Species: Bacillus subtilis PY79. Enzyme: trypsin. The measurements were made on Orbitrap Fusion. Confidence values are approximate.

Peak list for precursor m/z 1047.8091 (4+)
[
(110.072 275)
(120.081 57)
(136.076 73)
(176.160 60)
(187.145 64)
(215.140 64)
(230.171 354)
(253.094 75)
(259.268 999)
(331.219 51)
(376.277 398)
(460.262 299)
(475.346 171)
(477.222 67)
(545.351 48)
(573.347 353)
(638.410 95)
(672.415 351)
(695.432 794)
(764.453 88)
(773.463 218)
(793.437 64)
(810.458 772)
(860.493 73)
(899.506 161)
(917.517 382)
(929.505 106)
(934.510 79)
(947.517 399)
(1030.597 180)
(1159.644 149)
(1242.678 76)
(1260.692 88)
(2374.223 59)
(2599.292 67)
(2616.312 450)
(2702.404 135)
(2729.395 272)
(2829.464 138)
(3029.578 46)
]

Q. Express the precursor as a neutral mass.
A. Neutral mass: 4187.207 Da; formula: (m/z − 1.00728) × 4.

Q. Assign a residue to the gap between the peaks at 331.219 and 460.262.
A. The residue matching the gap of 129.043 is glutamate (E), residue mass 129.043.

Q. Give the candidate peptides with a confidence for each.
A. (tmt)-TEIVTSGLETIEDEDLIERENIVVTLTHNGYVK(tmt)
Est. probability: 99%
Lower-ranked matches: none in contention

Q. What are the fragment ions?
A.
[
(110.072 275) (immonium H)
(120.081 57) (none)
(136.076 73) (immonium Y)
(176.160 60) (none)
(187.145 64) (internal-TI-CO)
(215.140 64) (internal-TI)
(230.171 354) (cleaved tag)
(253.094 75) (none)
(259.268 999) (none)
(331.219 51) (b1)
(376.277 398) (y1)
(460.262 299) (b2)
(475.346 171) (y2)
(477.222 67) (none)
(545.351 48) (a3)
(573.347 353) (b3)
(638.410 95) (y3)
(672.415 351) (b4)
(695.432 794) (y4)
(764.453 88) (none)
(773.463 218) (b5)
(793.437 64) (none)
(810.458 772) (none)
(860.493 73) (b6)
(899.506 161) (b7-H2O)
(917.517 382) (b7)
(929.505 106) (y6-NH3)
(934.510 79) (none)
(947.517 399) (none)
(1030.597 180) (b8)
(1159.644 149) (b9)
(1242.678 76) (b10-H2O)
(1260.692 88) (b10)
(2374.223 59) (none)
(2599.292 67) (b21-NH3)
(2616.312 450) (b21)
(2702.404 135) (none)
(2729.395 272) (b22)
(2829.464 138) (none)
(3029.578 46) (none)
]

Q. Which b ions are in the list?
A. b1, b2, b3, b4, b5, b6, b7, b8, b9, b10, b21 and b22.

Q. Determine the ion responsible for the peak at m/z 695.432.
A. The identity of the m/z 695.432 peak is y4: the last 4 residues (GYVK), charge 1+.